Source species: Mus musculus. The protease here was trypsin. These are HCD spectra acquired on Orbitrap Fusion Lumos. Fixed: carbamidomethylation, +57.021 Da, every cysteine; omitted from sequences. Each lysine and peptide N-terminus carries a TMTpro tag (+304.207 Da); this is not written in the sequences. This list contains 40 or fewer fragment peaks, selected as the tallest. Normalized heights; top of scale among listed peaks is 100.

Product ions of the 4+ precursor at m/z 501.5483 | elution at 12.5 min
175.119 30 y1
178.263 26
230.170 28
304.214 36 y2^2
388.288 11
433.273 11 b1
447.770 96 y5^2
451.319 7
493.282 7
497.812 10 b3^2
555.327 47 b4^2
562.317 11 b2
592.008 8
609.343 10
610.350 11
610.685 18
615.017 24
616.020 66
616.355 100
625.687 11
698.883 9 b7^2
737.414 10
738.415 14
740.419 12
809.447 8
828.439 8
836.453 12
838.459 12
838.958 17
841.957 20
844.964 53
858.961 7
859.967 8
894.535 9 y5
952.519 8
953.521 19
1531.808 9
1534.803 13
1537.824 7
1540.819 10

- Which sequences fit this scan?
  QEKDGTEKR
Conf.: 0.99

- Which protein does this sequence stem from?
  High mobility group protein HMG-I/HMG-Y (Hmga1, P17095), residues 16 to 24 (shared; other genes: 1).

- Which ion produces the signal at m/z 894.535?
  The peak at m/z 894.535 is the ion y5, which here means the last 5 residues (GTEKR), charge 1+.